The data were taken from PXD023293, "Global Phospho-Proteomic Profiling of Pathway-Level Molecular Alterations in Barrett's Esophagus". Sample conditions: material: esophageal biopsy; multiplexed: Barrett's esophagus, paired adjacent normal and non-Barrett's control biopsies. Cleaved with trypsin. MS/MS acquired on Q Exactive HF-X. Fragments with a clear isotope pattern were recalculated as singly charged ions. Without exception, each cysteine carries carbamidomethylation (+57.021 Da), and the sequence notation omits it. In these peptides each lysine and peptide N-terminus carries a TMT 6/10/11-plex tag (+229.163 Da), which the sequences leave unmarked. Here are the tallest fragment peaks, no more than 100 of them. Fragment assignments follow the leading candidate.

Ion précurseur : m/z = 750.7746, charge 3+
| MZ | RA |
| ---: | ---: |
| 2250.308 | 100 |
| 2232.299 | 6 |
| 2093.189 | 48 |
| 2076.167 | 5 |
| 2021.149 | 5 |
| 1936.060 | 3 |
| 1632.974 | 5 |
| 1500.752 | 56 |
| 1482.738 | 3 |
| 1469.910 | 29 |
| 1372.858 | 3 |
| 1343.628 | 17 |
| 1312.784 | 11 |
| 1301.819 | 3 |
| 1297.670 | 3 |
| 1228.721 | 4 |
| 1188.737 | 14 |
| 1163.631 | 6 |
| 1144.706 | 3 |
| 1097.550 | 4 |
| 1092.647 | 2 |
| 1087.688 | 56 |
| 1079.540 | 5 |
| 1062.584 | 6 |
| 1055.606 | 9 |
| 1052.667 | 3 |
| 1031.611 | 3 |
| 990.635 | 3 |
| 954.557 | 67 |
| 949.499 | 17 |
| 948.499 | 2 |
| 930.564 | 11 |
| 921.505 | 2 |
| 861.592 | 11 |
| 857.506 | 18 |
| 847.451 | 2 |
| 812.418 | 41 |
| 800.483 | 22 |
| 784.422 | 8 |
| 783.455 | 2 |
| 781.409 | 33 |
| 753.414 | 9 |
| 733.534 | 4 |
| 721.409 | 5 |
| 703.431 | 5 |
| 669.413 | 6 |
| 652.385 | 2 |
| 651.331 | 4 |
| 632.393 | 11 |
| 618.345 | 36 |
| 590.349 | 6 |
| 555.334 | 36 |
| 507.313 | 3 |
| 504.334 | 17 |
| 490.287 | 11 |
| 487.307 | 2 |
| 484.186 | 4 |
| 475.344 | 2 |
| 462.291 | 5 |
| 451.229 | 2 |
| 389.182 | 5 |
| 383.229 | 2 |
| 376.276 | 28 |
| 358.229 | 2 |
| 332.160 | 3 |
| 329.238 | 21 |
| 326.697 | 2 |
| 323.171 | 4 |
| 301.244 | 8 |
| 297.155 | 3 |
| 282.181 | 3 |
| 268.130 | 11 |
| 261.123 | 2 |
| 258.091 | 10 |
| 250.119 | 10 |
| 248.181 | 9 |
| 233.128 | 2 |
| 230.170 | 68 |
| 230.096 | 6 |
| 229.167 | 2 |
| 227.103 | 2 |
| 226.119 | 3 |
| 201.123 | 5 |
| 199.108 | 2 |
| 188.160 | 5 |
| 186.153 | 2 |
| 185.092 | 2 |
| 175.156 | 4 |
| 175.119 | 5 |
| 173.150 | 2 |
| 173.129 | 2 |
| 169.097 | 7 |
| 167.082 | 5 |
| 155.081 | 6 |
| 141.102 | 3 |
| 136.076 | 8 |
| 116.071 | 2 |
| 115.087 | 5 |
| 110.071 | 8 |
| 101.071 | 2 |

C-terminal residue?
Residue: lysine (K).

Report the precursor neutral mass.
Multiplying (m/z − 1.00728) by 3 gives a neutral mass of 2249.302 Da.

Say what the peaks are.
376.28  y1
733.53  y2
861.59  y3
990.64  y4
1087.69  y5
1188.74  y6
1301.82  y7
1372.86  y8
1469.91  y9
1632.97  y10
490.29  b2
618.35  b3
781.41  b4
949.50  b6
1062.58  b7
1163.63  b8
487.31  y4-NH3^2+
1500.75  b11-NH3
462.29  a2
590.35  a3
753.41  a4
921.51  a6
2250.31  prec
282.18  internal-PAL
332.16  internal-YPA
383.23  internal-PALT
389.18  internal-QYP
101.07  Q immonium
136.08  Y immonium
230.17  whole tag

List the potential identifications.
1. PYQYPALTPEQKK (99%)

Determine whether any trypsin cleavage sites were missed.
No cut occurred after K12, so the count is 1.

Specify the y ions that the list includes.
y1, y2, y3, y4, y5, y6, y7, y8, y9 and y10.

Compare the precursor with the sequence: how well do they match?
We calculate m/z 750.7749, so the error is -0.4 ppm.

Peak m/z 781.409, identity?
m/z 781.409 is due to b4, that is, the first 4 residues (PYQY), charge 1+.